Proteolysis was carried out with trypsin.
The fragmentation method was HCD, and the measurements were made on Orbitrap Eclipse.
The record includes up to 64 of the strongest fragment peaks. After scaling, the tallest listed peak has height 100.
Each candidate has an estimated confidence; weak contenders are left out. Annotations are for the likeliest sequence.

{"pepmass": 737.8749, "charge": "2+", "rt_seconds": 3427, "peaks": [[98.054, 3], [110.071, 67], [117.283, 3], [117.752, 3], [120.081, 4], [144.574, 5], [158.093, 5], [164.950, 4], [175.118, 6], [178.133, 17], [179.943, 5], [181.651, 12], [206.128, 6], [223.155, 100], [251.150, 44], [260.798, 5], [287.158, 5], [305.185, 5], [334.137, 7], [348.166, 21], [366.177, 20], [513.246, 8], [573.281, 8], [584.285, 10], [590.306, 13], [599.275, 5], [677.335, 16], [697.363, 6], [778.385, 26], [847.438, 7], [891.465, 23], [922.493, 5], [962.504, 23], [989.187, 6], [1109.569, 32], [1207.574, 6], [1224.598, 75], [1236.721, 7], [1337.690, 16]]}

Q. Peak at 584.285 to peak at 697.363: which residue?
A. The separation is 113.078, consistent with leucine or isoleucine (L/I) at residue mass 113.084.

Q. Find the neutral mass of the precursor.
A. Result 1473.735 Da; calc: (m/z − 1.00728) × 2.

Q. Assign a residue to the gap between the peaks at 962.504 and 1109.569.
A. A gap of 147.065 fits phenylalanine (F), residue mass 147.068.

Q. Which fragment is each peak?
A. y(1) +R = 175.118, y(6) = 590.306, y(7) +S = 677.335, y(8) +T = 778.385, y(9) +L = 891.465, y(10) +A = 962.504, y(11) +F = 1109.569, y(12) +D = 1224.598, y(13) +I = 1337.690, b(2) +HI = 251.150, b(3) +D = 366.177, b(4) +F = 513.246, b(5) +A = 584.285, b(6) +L = 697.363, y(1)-NH3 = 158.093, y(6)-NH3 = 573.281, y(12)-NH3 = 1207.574, b(3)-H2O = 348.166, a(2) = 223.155, int DFA = 334.137, imm H = 110.071, imm F = 120.081

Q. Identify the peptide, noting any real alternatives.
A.
1. HIDFALTSPFGGGR (99%)

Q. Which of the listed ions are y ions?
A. y1, y6, y7, y8, y9, y10, y11, y12 and y13.

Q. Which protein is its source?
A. Small ribosomal subunit protein uS4z (RPS9B, Q9LXG1), residues 157 to 170.